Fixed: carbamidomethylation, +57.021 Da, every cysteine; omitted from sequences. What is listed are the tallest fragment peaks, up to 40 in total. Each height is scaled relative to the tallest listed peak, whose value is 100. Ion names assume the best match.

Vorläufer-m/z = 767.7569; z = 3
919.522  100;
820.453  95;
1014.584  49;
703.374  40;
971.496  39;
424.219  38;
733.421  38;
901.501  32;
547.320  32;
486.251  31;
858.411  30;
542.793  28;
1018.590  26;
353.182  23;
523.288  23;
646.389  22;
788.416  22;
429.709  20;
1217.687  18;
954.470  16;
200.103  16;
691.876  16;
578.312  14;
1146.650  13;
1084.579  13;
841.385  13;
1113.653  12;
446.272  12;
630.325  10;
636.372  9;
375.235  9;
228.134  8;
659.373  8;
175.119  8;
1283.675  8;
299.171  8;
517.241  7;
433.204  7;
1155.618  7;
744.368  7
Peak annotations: 175.119 (y1), 200.103 (internal AQ), 228.134 (internal NL), 299.171 (internal ANL), 375.235 (y3), 446.272 (y4), 517.241 (b5), 547.320 (y5), 630.325 (b6), 646.389 (y6), 733.421 (y7), 744.368 (b7), 820.453 (y8), 841.385 (b8-NH3), 858.411 (b8), 919.522 (y9), 954.470 (b9-NH3), 971.496 (b9), 1018.590 (y10), 1084.579 (b10), 1146.650 (y11), 1155.618 (b11), 1217.687 (y12), 1283.675 (b12)
Likeliest peptide: PSFANLNNLIAQVVSSVTASLR, high, 99%
PTMs: none | Chemical formula: C101H169N29O32 | Calculated monoisotopic mass: 2300.2488 Da | Mass error: +0.0 ppm | Share of listed intensity explained: 60% | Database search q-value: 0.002

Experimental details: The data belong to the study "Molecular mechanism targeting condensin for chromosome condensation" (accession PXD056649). Sample from Saccharomyces cerevisiae. Experimental condition: material: recombinant full-length Sgo1 with condensin holo-complex; treatment: BS3 crosslinking; extract: gel band, GluC then trypsin digest. Proteins were subjected to digestion with trypsin. Source instrument: Orbitrap Fusion Lumos.